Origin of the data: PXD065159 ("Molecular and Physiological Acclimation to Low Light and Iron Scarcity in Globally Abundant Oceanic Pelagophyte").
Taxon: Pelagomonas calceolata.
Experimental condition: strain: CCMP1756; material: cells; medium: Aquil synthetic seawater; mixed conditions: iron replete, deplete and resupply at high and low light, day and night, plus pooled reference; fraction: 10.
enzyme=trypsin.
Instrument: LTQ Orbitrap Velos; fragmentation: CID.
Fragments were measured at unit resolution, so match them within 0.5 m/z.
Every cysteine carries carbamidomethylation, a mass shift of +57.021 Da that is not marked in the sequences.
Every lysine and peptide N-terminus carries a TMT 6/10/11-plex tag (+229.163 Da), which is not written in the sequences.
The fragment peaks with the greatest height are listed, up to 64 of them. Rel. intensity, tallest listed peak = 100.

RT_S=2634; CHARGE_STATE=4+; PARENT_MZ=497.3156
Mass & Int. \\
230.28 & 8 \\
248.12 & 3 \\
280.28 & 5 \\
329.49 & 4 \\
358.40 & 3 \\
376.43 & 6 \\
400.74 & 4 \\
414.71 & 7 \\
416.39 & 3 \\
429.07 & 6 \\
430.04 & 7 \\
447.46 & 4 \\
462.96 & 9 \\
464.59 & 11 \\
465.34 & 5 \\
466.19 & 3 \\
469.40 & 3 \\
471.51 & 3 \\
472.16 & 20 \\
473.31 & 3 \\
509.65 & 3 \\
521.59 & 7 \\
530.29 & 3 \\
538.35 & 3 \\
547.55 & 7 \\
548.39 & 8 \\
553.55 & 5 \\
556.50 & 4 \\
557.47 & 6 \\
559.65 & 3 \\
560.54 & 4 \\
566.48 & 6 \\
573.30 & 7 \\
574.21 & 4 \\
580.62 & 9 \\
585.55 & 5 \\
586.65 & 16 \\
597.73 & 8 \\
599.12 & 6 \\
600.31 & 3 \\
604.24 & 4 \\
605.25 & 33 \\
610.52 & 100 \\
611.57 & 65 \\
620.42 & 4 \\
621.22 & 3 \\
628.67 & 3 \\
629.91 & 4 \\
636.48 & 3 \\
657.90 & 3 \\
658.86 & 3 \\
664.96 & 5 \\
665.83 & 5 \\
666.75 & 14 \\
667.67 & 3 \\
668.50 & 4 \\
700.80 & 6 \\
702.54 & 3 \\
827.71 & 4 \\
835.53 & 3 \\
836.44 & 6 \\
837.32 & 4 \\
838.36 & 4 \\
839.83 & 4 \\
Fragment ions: y5 573.30 | b5^2 464.59 | b7^3 472.16 | y5 M+1 574.21
Rank 1: KAGLVKEINNGR (0.99)
Modified residues: only the fixed ones | Chemical formula: C79[13C]12H159N22[15N]3O23 | Monoisotopic mass: 1985.2354 Da | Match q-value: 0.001 | Protein: Uncharacterized protein (PECAL_3P15780, A0A8J2SPX6) | Location: 245-256 | Measured neutral mass: 1985.233 Da